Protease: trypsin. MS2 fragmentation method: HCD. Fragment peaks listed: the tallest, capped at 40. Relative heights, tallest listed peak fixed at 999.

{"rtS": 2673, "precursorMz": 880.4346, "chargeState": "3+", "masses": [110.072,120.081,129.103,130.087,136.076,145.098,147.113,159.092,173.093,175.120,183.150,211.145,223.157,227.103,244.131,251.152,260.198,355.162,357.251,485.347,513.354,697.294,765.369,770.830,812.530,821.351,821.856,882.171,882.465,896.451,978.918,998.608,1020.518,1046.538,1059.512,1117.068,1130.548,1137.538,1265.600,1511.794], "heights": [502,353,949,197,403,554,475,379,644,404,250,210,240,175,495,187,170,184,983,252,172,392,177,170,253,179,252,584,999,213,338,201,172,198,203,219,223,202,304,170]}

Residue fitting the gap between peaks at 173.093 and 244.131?
It works out to 71.038, which fits alanine (A) (residue mass 71.037).

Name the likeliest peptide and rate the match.
TAAYGHFGRDDSDFTWEVVKPLK
Posterior probability: 99%

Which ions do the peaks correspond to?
[(110.072, "imm. H"), (120.081, "imm. F"), (129.103, "y1-18"), (130.087, "y1-17"), (136.076, "imm. Y"), (145.098, "a2"), (147.113, "y1"), (159.092, "imm. W"), (173.093, "b2"), (183.150, "int. PL-28"), (211.145, "int. PL"), (244.131, "b3"), (260.198, "y2"), (357.251, "y3"), (485.347, "y4"), (697.294, "b13^2"), (770.830, "b14^2"), (812.530, "y7"), (821.351, "b15^2"), (821.856, "b15^2 M+1"), (978.918, "b17^2"), (998.608, "y8"), (1117.068, "y19^2")]